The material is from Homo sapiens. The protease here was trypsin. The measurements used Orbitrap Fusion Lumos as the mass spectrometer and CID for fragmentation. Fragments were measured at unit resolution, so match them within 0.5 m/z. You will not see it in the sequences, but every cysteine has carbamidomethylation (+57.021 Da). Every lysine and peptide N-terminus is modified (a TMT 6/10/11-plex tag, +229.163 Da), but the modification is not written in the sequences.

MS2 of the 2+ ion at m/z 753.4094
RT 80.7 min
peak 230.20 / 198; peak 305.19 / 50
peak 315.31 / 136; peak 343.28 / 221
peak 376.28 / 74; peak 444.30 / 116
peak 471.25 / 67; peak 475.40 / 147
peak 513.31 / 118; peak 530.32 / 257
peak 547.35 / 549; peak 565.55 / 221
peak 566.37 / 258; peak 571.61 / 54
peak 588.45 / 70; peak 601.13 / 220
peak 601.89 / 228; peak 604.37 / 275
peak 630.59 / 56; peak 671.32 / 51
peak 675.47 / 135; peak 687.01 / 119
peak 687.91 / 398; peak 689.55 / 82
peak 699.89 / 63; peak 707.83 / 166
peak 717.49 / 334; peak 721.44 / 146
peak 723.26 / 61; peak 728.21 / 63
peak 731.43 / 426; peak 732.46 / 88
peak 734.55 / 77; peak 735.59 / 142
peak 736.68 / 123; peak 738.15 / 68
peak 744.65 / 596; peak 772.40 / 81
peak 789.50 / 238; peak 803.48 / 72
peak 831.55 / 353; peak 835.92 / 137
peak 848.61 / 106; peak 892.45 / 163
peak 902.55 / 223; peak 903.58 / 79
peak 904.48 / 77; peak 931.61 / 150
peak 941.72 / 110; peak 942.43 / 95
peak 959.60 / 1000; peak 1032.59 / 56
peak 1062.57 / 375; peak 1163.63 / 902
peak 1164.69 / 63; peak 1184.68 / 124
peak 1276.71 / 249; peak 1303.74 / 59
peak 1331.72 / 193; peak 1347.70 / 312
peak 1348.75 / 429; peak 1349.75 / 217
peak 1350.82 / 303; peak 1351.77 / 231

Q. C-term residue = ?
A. That is arginine (R).

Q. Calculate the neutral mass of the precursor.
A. The neutral mass is 1504.804 Da, from (m/z − 1.00728) × 2.

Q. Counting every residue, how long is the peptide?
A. Number of residues: 10.

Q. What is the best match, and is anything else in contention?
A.
  LTCINQPQFR [confident, 99%]

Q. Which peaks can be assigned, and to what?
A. 547.35 [y4]; 675.47 [y5]; 789.50 [y6]; 902.55 [y7]; 1062.57 [y8]; 1163.63 [y9]; 343.28 [b1]; 444.30 [b2]; 604.37 [b3]; 717.49 [b4]; 831.55 [b5]; 959.60 [b6]; 1184.68 [b8]; 1331.72 [b9]; 305.19 [y2-NH3]; 530.32 [y4-NH3]; 772.40 [y6-NH3]; 315.31 [a1]; 689.55 [a4]; 803.48 [a5]; 931.61 [a6]; 1303.74 [a9]; 744.65 [parent-H2O++]; 903.58 [y7 isotope]; 1164.69 [y9 isotope]

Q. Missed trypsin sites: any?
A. There are none.

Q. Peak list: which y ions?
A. y4, y5, y6, y7, y8 and y9.